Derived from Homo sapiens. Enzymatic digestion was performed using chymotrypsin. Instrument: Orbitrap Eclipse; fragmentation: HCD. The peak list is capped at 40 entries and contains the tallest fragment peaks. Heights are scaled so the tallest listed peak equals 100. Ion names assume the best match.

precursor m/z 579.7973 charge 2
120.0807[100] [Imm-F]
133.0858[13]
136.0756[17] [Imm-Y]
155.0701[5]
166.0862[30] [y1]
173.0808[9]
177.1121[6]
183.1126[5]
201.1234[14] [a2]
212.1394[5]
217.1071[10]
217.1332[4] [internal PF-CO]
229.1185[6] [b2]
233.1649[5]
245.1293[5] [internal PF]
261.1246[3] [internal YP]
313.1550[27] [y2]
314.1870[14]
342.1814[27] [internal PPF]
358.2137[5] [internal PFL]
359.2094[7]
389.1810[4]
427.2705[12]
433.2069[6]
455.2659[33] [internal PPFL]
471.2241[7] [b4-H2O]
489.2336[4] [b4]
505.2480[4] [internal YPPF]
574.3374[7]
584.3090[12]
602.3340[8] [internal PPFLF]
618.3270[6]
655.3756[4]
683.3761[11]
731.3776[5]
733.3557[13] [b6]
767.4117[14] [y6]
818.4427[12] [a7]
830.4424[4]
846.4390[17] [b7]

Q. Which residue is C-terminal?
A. F, that is, phenylalanine.

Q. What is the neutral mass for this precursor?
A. In daltons, 1157.580, from (m/z − 1.00728) × 2.

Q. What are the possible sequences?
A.
1. EVYPPFLFF, probability 0.99

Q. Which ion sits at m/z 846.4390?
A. That peak, m/z 846.4390, is b7: the first 7 residues (EVYPPFL), charge 1+.

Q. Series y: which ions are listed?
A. y1, y2 and y6.

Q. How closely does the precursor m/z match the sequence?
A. Calculation gives m/z 579.7971, hence an error of +0.3 ppm.